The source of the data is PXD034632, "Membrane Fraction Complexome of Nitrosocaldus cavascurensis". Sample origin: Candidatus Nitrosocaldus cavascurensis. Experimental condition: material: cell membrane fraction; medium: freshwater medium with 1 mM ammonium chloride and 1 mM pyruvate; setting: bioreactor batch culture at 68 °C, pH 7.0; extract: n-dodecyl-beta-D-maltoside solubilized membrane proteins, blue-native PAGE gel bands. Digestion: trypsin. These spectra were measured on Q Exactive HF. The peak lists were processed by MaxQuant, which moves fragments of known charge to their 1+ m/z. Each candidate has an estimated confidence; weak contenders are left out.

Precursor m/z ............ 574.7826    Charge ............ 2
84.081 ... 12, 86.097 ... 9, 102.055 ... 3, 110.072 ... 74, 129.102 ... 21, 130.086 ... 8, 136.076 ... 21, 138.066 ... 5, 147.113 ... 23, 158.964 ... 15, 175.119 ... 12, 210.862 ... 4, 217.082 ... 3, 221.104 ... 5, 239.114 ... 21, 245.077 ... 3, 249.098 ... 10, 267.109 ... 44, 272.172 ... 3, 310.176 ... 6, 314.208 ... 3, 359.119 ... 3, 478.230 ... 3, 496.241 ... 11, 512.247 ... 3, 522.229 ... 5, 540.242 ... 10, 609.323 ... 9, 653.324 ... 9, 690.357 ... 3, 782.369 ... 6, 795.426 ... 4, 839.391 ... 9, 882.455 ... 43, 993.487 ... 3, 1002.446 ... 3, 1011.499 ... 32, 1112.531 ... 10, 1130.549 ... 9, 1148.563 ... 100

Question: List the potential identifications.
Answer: HESSVIEGYK
Conf.: very high, 99%

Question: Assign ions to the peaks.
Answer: y1 (147.113), y2 (310.176), y4 (496.241), y5 (609.323), y7 (795.426), y8 (882.455), y9 (1011.499), b2 (267.109), b5 (540.242), b6 (653.324), b7 (782.369), b8 (839.391), b9 (1002.446), y1-H2O (129.102), y1-NH3 (130.086), y4-H2O (478.230), y9-H2O (993.487), b2-H2O (249.098), b5-H2O (522.229), a2 (239.114), a5 (512.247), precursor (1148.563), ES internal (217.082), imm K-NH3 (84.081), imm L/I (86.097), imm E (102.055), imm H (110.072), imm Y (136.076)